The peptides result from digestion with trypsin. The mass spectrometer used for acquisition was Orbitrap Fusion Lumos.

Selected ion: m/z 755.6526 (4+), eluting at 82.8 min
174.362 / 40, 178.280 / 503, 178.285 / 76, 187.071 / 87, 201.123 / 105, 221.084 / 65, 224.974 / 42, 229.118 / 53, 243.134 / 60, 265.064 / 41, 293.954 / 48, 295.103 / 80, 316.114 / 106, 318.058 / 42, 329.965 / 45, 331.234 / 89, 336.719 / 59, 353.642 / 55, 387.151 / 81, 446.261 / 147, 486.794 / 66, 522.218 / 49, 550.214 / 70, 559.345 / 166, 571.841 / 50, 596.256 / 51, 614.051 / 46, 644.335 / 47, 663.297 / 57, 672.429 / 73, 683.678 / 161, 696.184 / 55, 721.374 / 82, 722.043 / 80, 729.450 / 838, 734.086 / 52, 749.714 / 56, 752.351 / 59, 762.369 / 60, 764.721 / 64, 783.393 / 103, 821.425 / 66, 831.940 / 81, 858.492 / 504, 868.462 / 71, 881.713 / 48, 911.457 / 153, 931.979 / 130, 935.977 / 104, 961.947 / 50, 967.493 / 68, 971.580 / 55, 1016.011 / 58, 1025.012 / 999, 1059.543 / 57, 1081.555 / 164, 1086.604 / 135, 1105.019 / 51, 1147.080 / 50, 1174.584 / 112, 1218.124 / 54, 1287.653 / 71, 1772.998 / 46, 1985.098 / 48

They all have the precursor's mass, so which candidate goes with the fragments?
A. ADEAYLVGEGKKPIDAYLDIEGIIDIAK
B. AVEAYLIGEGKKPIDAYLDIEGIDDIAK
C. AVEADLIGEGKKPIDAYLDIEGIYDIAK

Selected: A, ADEAYLVGEGKKPIDAYLDIEGIIDIAK. The counts of b and y ions that match are 22 for A, 3 for B and 3 for C.

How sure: near certain, 99%
Labelled peaks: [(187.071, "b2"), (201.123, "y2-NH3"), (229.118, "internal ID"), (243.134, "internal IE"), (316.114, "b3"), (331.234, "y3"), (336.719, "y6++"), (387.151, "b4"), (446.261, "y4"), (522.218, "a5"), (550.214, "b5"), (559.345, "y5"), (663.297, "b6"), (672.429, "y6"), (683.678, "b19+++"), (721.374, "b20+++"), (729.450, "y7"), (762.369, "b7"), (783.393, "b22+++"), (858.492, "y8"), (967.493, "b18++"), (971.580, "y9"), (1016.011, "b19-H2O++"), (1025.012, "b19++"), (1081.555, "b20++"), (1086.604, "y10"), (1174.584, "b22++")]